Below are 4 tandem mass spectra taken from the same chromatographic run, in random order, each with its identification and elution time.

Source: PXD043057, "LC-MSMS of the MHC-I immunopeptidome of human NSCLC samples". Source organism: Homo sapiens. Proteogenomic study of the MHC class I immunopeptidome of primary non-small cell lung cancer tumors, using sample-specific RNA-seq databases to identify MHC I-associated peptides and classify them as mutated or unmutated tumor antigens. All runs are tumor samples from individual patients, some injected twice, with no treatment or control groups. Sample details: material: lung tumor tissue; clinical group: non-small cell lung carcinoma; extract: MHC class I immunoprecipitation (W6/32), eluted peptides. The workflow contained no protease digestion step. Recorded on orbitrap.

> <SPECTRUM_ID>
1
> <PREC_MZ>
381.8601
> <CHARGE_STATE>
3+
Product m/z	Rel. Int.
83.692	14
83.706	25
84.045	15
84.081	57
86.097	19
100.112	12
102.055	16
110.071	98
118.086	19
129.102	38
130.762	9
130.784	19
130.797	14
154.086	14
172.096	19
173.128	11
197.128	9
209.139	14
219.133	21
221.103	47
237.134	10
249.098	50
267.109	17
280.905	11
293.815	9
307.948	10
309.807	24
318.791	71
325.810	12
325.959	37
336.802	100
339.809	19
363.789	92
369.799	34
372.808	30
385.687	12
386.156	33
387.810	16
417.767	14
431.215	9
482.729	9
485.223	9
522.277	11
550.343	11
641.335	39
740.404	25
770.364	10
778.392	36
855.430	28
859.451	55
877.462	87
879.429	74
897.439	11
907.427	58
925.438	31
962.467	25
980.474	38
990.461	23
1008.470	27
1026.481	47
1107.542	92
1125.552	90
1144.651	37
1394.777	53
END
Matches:
- EHHVERHTV (almost certain)
Assignments: y1 = 118.086; y2 = 219.133; y5 = 641.335; y6 = 740.404; y7 = 877.462; b2 = 267.109; b7 = 925.438; b8 = 1026.481; y7-H2O = 859.451; b2-H2O = 249.098; b3-H2O = 386.156; b4-H2O = 485.223; b6-H2O = 770.364; b6-H2O++ = 385.687; b7-H2O = 907.427; b8-H2O = 1008.470; a1 = 102.055; a7 = 897.439; internal HVER = 522.277; imm(E-H2O) = 84.045; imm(H) = 110.071
Elution time: 14.2 minutes

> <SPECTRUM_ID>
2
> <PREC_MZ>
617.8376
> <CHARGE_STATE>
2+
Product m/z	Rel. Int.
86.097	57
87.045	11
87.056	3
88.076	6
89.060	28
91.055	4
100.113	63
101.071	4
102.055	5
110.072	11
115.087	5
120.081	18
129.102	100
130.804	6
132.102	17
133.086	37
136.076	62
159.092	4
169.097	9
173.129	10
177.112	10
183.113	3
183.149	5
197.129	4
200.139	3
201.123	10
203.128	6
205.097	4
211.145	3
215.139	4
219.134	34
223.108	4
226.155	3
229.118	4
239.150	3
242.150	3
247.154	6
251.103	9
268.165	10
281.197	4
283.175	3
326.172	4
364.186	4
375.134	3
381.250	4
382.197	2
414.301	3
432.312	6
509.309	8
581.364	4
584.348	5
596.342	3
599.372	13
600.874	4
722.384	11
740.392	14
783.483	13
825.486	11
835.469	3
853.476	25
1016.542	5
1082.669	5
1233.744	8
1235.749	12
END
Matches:
- PAVLQSSGLYSL (almost certain)
Assignments: y1 = 132.102; y2 = 219.134; y3 = 382.197; b2 = 169.097; b3 = 268.165; b4 = 381.250; b5 = 509.309; b6 = 596.342; b8 = 740.392; b9 = 853.476; b10 = 1016.542; y2-H2O = 201.123; y3-H2O = 364.186; b8-H2O = 722.384; b9-H2O = 835.469; a9 = 825.486; imm(L/I) = 86.097; imm(Q) = 101.071; imm(Y) = 136.076
Elution time: 75.9 minutes

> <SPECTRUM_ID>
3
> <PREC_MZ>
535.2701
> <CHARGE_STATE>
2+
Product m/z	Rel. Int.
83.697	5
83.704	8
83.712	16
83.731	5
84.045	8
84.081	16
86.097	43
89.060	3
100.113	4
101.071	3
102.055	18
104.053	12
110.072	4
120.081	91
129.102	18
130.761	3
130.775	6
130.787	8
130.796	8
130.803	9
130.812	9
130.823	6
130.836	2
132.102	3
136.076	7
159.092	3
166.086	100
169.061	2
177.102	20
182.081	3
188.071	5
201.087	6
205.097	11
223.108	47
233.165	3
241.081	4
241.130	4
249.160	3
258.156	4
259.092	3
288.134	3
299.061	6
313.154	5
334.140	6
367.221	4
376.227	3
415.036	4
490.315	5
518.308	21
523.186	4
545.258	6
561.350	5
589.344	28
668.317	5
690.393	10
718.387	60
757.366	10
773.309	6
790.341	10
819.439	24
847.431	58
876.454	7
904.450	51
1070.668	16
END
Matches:
- TRFLAEEGF (almost certain)
Assignments: y1 = 166.086; y2 = 223.108; b2 = 258.156; b4 = 518.308; b5 = 589.344; b6 = 718.387; b7 = 847.431; b8 = 904.450; y2-H2O = 205.097; y3-H2O = 334.140; b2-NH3 = 241.130; a4 = 490.315; a5 = 561.350; a6 = 690.393; a7 = 819.439; a8 = 876.454; internal AE = 201.087; internal EE-H2O = 241.081; internal EE = 259.092; imm(E-H2O) = 84.045; imm(L/I) = 86.097; imm(E) = 102.055; imm(F) = 120.081
Elution time: 66.6 minutes

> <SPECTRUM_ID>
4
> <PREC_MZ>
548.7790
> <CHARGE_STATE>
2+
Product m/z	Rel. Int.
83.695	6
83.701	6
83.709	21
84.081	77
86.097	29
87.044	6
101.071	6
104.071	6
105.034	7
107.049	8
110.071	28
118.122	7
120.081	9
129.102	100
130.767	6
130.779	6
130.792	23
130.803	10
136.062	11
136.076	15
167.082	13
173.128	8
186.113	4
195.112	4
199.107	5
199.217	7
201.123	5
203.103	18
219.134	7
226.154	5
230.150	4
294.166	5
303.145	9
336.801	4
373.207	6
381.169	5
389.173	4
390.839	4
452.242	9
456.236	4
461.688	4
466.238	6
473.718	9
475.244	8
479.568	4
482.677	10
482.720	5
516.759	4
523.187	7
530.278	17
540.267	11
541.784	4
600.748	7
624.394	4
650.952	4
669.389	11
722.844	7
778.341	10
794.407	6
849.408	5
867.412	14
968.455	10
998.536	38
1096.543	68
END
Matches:
- KTLNAHEHF (highly likely)
Assignments: y2 = 303.145; y7 = 867.412; y8 = 968.455; b2 = 230.150; b7 = 794.407; b8++ = 466.238; y7-H2O = 849.408; p-NH3++ = 540.267; p = 1096.543; imm(K-NH3) = 84.081; imm(L/I) = 86.097; imm(H) = 110.071; imm(F) = 120.081
Elution time: 30.7 minutes